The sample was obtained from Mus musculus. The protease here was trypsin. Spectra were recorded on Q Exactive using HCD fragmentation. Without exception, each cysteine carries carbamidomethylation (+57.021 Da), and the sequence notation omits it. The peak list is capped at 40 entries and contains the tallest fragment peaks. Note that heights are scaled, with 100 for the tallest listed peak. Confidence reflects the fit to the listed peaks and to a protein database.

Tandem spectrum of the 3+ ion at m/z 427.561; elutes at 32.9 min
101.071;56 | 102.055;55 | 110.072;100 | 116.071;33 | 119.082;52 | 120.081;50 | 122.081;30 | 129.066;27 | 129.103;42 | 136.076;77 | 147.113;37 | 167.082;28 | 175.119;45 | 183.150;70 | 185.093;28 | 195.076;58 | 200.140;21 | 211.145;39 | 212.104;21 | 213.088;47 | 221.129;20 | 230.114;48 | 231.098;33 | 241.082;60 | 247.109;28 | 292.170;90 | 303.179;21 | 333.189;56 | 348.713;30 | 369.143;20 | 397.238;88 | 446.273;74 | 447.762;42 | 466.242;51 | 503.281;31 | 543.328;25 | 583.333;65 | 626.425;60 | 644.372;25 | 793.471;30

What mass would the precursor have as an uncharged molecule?
Multiplying (m/z − 1.00728) by 3 gives a neutral mass of 1279.661 Da.

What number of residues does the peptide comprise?
The peptide has 11 residues.

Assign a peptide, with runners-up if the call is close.
EEQTPLHIASR
Confidence: 99%
Other possibilities: none

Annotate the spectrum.
101.071  immonium Q
102.055  a1
110.072  immonium H
175.119  y1
183.150  int. PL-CO
211.145  int. PL
212.104  int. QT-H2O
230.114  int. QT
231.098  a2
241.082  b2-H2O
292.170  y5 2+
333.189  y3
348.713  y6 2+
369.143  b3-H2O
397.238  y7 2+
446.273  y4
447.762  y8 2+
503.281  y9-NH3 2+
583.333  y5
793.471  y7

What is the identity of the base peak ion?
The m/z 110.072 peak is immonium H, meaning the immonium ion of histidine.

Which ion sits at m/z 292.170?
For m/z 292.170, the assignment is y5 2+: the last 5 residues (HIASR), charge 2+.

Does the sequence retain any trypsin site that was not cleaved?
No, none.

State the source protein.
Ankyrin-2 (Ank2, Q8C8R3), residues 496 to 506.